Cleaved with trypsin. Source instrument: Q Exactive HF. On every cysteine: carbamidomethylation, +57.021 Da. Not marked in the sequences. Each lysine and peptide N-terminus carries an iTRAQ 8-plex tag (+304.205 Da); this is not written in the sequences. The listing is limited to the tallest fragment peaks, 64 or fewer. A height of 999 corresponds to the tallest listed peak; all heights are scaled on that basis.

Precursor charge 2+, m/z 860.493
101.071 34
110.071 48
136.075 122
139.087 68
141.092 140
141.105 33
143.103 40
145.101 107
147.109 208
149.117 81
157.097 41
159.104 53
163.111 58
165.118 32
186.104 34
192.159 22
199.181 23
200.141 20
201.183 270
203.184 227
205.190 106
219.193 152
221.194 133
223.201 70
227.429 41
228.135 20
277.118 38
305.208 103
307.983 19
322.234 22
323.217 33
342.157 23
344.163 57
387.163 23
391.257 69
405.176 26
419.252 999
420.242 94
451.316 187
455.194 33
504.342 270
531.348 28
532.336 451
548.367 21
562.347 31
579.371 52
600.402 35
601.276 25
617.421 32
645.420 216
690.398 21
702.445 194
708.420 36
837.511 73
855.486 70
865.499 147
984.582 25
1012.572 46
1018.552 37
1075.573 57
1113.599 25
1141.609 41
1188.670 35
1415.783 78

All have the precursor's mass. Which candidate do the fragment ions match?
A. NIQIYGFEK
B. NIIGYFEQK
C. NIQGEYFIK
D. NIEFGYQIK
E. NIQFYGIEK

Option: B; peptide: NIIGYFEQK. Number of matched b and y ions: 4 for A, 14 for B, 4 for C, 4 for D and 4 for E.

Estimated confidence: 0.99
Labelled peaks:
immonium Q 101.071
immonium Y 136.075
internal FE 277.118
internal FEQ-H2O 387.163
a1 391.257
internal FEQ 405.176
b1 419.252
y1 451.316
a2 504.342
b2 532.336
y2-NH3 562.347
y2 579.371
a3 617.421
b3 645.420
y3-H2O 690.398
b4 702.445
y3 708.420
a5 837.511
y4 855.486
b5 865.499
a6 984.582
b6 1012.572
y5 1018.552
y6 1075.573
b7 1141.609
y7 1188.670